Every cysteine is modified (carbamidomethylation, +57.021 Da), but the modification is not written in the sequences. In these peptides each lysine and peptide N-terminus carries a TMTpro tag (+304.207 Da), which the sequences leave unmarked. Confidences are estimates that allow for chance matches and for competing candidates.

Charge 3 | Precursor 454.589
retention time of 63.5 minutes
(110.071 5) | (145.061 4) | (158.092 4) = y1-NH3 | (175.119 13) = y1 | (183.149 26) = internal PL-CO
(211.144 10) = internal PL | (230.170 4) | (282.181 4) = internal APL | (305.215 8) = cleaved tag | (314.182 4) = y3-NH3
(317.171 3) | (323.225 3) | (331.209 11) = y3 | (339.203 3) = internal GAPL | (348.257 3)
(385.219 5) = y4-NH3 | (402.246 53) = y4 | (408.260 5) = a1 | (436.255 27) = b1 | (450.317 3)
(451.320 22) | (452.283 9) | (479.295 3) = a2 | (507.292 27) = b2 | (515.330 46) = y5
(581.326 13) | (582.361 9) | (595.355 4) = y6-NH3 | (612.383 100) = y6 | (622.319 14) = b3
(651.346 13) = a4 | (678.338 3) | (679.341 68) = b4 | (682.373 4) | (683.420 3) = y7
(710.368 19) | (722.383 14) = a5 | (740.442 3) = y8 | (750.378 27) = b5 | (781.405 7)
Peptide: MADGAPLAGVR
Confidence in the match: firm, 99%
Calculated monoisotopic mass: 1360.7458 Da
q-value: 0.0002
Measured neutral mass: 1360.745 Da
Order not shown by the fragments: G9-V10

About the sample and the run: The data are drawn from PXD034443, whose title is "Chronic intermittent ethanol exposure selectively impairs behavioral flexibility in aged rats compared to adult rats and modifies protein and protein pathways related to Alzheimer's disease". Source organism: Rattus norvegicus. Sample conditions: material: hippocampus; time: young adult (8 weeks old at start); tmt mix: ethanol gavage and water gavage rats; fraction: 1. The proteins underwent trypsin digestion. Measured on Q Exactive HF.